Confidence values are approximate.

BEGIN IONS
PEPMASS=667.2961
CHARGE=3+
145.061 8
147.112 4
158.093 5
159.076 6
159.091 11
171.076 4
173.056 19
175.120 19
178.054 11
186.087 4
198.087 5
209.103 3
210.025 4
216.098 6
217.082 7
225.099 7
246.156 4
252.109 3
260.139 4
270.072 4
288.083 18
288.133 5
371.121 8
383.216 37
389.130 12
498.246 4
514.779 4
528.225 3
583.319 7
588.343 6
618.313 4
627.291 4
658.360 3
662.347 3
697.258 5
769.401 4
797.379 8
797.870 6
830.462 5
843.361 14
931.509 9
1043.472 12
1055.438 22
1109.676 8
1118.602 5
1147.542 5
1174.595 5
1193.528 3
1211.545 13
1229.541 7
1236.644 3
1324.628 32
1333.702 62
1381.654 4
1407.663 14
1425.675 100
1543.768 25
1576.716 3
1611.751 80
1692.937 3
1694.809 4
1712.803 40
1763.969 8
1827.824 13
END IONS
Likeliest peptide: DGDTWTLRPDSEEDHAR
Posterior probability: 0.99
Modified residues: none | Formula: C82H122N26O33 | Error: -0.1 ppm | Cleavages seen: 13 of 16 | Protein match: Phthiocerol/phenolphthiocerol synthesis polyketide synthase type I PpsE (ppsE3, A0ABY3ZBR3) | Location: 996-1012 | Protein's organism: Streptomyces rimosus | Neutral mass: 1998.866 Da
Labelled peaks:
ion	m/z
y1+	175.120
y2+	246.156
y3+	383.216
y4+	498.246
y5+	627.291
y7+	843.361
y9+	1055.438
y9++	528.225
y10+	1211.545
y11+	1324.628
y12+	1425.675
y13+	1611.751
y14+	1712.803
y15+	1827.824
b2+	173.056
b3+	288.083
b4+	389.130
y1-NH3+	158.093
y10-H2O+	1193.528
y12-H2O+	1407.663
y13-H2O++	797.379
y13-NH3++	797.870
b3-H2O+	270.072
b4-H2O+	371.121
a2+	145.061
int(HA)	209.103
int(DT)	217.082
int(TW-CO)	260.139
int(TW)	288.133
imm(W)	159.091

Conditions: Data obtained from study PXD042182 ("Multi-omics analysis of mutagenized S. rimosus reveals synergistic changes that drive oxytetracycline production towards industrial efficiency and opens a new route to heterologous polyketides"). Species sampled: Streptomyces rimosus subsp. rimosus. Sample conditions: material: cells. Cleavage enzyme: trypsin. Data were collected on Q Exactive HF. Where isotope peaks gave a fragment's charge, it was converted to its singly charged m/z.